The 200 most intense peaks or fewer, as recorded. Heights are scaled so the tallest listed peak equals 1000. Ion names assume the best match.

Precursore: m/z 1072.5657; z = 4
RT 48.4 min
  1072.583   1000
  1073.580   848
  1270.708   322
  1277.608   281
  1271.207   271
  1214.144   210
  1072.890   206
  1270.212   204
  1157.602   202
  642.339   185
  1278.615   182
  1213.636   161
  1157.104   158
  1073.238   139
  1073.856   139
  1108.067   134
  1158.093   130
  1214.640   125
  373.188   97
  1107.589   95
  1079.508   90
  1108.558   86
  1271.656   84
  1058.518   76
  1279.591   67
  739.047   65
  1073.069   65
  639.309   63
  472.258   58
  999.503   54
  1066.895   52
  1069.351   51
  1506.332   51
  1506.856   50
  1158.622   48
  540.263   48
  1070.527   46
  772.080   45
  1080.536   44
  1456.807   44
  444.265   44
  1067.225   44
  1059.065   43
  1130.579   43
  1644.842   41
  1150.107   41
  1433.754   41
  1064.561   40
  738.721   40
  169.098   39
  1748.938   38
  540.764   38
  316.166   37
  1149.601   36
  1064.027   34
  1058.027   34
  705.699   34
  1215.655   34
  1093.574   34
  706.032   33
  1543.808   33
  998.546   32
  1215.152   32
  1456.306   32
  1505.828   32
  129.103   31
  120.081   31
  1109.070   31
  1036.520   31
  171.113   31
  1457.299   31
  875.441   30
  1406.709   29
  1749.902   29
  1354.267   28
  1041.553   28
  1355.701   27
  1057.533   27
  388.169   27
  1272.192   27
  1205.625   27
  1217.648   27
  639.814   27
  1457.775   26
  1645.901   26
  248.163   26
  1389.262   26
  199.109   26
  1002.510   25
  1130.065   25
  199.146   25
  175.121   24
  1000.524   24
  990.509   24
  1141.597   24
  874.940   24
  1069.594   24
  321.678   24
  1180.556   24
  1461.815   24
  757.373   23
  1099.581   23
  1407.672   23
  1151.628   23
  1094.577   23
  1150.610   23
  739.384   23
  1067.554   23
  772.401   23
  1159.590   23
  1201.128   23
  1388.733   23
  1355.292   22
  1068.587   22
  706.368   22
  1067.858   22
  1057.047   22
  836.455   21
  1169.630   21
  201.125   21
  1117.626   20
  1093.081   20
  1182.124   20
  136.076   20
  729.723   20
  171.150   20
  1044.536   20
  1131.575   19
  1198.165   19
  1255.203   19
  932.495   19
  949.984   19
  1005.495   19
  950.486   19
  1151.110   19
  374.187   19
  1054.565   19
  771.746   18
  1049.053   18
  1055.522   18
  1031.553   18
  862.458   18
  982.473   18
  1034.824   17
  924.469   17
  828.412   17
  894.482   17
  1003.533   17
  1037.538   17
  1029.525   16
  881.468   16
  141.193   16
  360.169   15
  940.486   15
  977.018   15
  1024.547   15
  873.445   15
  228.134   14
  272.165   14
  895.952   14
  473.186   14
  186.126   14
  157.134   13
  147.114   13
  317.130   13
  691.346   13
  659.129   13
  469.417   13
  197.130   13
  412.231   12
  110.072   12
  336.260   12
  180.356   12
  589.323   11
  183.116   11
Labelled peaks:
- 147.114: y1
- 589.323: y5
- 982.473: y8
- 1079.508: y9
- 540.263: y9++
- 1180.556: y10
- 1277.608: y11
- 639.309: y11++
- 874.940: y16++
- 1037.538: y19++
- 1064.561: y29+++
- 1093.574: y30+++
- 894.482: b15++
- 1000.524: b17++
- 705.699: b18+++
- 1107.589: b19++
- 738.721: b19+++
- 1157.104: b20++
- 771.746: b20+++
- 1213.636: b21++
- 1270.212: b22++
- 1456.306: b26++
- 1505.828: b27++
- 1151.628: b31+++
- 129.103: y1-H2O
- 388.169: y3-NH3
- 1543.808: y28-H2O++
- 1049.053: b18-H2O++
- 1644.842: b30-NH3++
- 316.166: int(PAF)
- 373.188: int(PAFG)
- 472.258: int(PAFGV)
- 120.081: immonium F
- 136.076: immonium Y
- 374.187: int(PAFG) 13C
- 540.764: y9++ 13C
- 639.814: y11++ 13C
- 706.032: b18+++ 13C
- 706.368: b18+++ 13C2
- 772.080: b20+++ 13C
- 875.441: y16++ 13C
- 1157.602: b20++ 13C
- 1214.144: b21++ 13C
- 1214.640: b21++ 13C2
- 1215.152: b21++ 13C3
- 1270.708: b22++ 13C
- 1271.207: b22++ 13C2
- 1278.615: y11 13C
- 1456.807: b26++ 13C
- 1457.299: b26++ 13C2
- 1506.332: b27++ 13C
Assignment: KLPWKQLDSSYDRVAPDDVVIIPAFGVPTPFMDALEEK [high]
Mods: none
Formula: C198H304N46O58S
Calculated mass: 4286.1973 Da
Precursor mass error: +8.5 ppm
Share of listed intensity explained: 38%
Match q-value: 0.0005
Measured neutral mass: 4286.234 Da
Order not shown by the fragments: K1-D8, S10-A15, P16-D17, P23-G26, M32-D33, A34-E37

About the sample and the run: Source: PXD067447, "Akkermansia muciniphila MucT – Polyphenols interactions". Species of origin: Akkermansia muciniphila ATCC BAA-835. Recorded for this sample: strain: MucT (ATCC BAA-835); material: cells; medium: basal medium; treatment: vehicle control; time: 12 h. The proteins were cleaved with trypsin. Acquisition details: instrument Orbitrap Exploris 480, fragmentation HCD.